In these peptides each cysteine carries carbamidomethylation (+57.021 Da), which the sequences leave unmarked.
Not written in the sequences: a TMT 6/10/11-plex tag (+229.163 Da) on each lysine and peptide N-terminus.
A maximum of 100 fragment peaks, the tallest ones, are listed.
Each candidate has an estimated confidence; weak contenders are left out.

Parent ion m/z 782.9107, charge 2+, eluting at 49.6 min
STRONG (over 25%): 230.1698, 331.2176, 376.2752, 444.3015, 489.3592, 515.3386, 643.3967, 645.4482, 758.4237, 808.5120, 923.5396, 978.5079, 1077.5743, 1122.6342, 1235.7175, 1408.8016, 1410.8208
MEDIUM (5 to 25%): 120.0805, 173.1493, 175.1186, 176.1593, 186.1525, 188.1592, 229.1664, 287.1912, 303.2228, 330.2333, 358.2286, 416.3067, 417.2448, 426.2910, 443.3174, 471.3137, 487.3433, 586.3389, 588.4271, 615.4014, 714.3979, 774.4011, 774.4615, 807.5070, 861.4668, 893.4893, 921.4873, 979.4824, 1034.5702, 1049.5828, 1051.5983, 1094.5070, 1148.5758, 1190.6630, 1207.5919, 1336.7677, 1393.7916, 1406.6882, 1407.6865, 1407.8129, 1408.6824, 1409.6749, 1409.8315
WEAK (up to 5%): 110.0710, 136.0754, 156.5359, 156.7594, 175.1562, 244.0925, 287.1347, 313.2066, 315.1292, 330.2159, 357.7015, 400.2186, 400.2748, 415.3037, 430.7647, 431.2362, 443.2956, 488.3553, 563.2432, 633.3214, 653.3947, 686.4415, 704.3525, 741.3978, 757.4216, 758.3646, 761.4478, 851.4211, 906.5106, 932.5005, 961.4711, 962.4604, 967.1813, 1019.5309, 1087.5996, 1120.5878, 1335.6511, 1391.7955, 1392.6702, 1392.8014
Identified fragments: imm F at 120.0805, y1 at 175.1186, cleaved tag at 230.1698, y2-NH3 at 287.1347, a1 at 330.2333, b1 at 358.2286, y3-NH3 at 400.2186, y3 at 417.2448, a2 at 443.3174, b2 at 471.3137, b3 at 586.3389, y5 at 633.3214, y6 at 704.3525, b4 at 714.3979, precursor-NH3++ at 774.4011, y7 at 851.4211, b5 at 861.4668, b6 at 932.5005, y8-H2O at 961.4711, y8-NH3 at 962.4604, y8 at 979.4824, b7 at 1019.5309, y9 at 1094.5070, a8 at 1120.5878, b8 at 1148.5758, y10 at 1207.5919
Match: QIDQFASEIER [strong]
Chemical formula: C65[13C]4H110N17[15N]O23; Calculated monoisotopic mass: 1563.8096 Da; Mass error: -1.7 ppm; Protein match: Dehydrogenase/reductase SDR family member 6 (Bdh2, Q8JZV9); Measured neutral mass: 1563.807 Da; Order taken from the database: I9-E10
Apparently also in the isolation window: TIAQDYGVLK, 2+, precursor 783.47. Ions: y1 at 376.2752, b2 at 444.3015, y2 at 489.3592, b3 at 515.3386, y3 at 588.4271, b4 at 643.3967, y4 at 645.4482, b5 at 758.4237, y5 at 808.5120, b6 at 921.4873, y6 at 923.5396, b7 at 978.5079, y7 at 1051.5983, b8 at 1077.5743, y8 at 1122.6342, b9 at 1190.6630, y9 at 1235.7175

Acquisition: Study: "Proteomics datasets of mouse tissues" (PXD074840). The origin of the sample is Mus musculus. Sample conditions: strain: C57BL/6N; sex: male and female mixed in TMT set. The proteins underwent trypsin digestion. The spectra come from Orbitrap Exploris 240, and fragmentation was by HCD.